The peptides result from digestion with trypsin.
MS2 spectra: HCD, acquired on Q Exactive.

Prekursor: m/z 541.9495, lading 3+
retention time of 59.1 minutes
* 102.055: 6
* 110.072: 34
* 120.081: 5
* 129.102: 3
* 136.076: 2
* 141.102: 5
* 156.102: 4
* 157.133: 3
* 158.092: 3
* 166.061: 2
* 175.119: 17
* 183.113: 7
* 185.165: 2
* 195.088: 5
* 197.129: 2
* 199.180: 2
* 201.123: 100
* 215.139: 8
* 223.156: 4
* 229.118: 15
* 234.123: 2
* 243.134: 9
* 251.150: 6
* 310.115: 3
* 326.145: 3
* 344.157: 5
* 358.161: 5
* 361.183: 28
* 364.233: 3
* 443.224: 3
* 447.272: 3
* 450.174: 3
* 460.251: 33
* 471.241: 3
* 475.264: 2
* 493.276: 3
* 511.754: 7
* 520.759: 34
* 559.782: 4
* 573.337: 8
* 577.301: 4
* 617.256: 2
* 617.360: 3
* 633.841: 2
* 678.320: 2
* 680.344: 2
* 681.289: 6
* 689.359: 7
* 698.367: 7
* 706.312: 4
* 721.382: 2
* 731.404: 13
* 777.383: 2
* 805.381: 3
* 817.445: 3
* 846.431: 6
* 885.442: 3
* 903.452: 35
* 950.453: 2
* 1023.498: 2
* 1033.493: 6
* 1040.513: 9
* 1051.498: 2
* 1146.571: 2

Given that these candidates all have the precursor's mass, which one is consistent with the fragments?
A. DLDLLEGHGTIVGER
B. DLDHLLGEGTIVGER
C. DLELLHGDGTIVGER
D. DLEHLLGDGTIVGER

Option: C; peptide: DLELLHGDGTIVGER. Matches (b and y ions) = 9 for A, 9 for B, 18 for C and 14 for D.

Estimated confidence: 99%
Ion assignments:
175.119	y_1
361.183	y_3
460.251	y_4
573.337	y_5
731.404	y_7
846.431	y_8
903.452	y_9
1040.513	y_10
520.759	y_10 2+
577.301	y_11 2+
633.841	y_12 2+
698.367	y_13 2+
229.118	b_2
358.161	b_3
471.241	b_4
721.382	b_6
950.453	b_9
1051.498	b_10
158.092	y_1-NH3
344.157	y_3-NH3
443.224	y_4-NH3
885.442	y_9-H2O
511.754	y_10-H2O 2+
689.359	y_13-H2O 2+
1033.493	b_10-H2O
1146.571	b_11-H2O
201.123	a_2
195.088	int HG
197.129	int TI-H2O
215.139	int TI
223.156	int LH-CO
243.134	int LE
251.150	int LH
310.115	int HGD
364.233	int LLH
493.276	int ELLH
102.055	imm(E)
110.072	imm(H)